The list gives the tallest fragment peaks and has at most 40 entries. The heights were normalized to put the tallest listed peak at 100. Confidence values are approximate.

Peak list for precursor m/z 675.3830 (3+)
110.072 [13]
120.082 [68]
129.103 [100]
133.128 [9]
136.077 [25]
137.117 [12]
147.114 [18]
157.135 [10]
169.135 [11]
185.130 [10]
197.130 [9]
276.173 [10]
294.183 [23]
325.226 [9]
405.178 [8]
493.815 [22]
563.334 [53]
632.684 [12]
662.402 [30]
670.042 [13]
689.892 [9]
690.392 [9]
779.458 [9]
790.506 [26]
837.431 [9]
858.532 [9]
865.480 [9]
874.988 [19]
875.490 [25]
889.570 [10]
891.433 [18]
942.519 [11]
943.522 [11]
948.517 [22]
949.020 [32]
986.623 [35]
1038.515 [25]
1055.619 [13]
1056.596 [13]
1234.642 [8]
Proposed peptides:
1. KFGEAIGMGFPVKVPYRK (0.99)
Modifications: none; Chemical formula: C96H150N24O22S; Calculated monoisotopic mass: 2023.1077 Da; Protein's organism: Homo sapiens; Residues the ladder does not order: G3-I6, G7-F10, P15-R17
Peak labels: 120.08 imm F, 129.10 y1-H2O, 136.08 imm Y, 147.11 y1, 157.14 internal AI-CO, 169.14 internal PV-CO, 185.13 internal AI, 197.13 internal PV, 276.17 b2, 325.23 internal PVK, 405.18 internal FGEA, 493.82 y8^2+, 563.33 y4, 632.68 y17^3+, 662.40 y5, 689.89 y12^2+, 690.39 y12^2+ M+1, 790.51 y6, 874.99 y16^2+, 875.49 y16^2+ M+1, 889.57 y7, 948.52 y17^2+, 949.02 y17^2+ M+1, 986.62 y8, 1038.52 b10, 1234.64 b12

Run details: Taxonomy: Homo sapiens. Sample details: extract: whole proteome; method: triplex SILAC (light/medium/heavy), basic reversed-phase fractionation, Q Exactive; silac mix: light DMSO, medium lenalidomide 1 uM, heavy lenalidomide 10 uM; fraction: 20. The digestion used trypsin. Method used for fragmentation: HCD.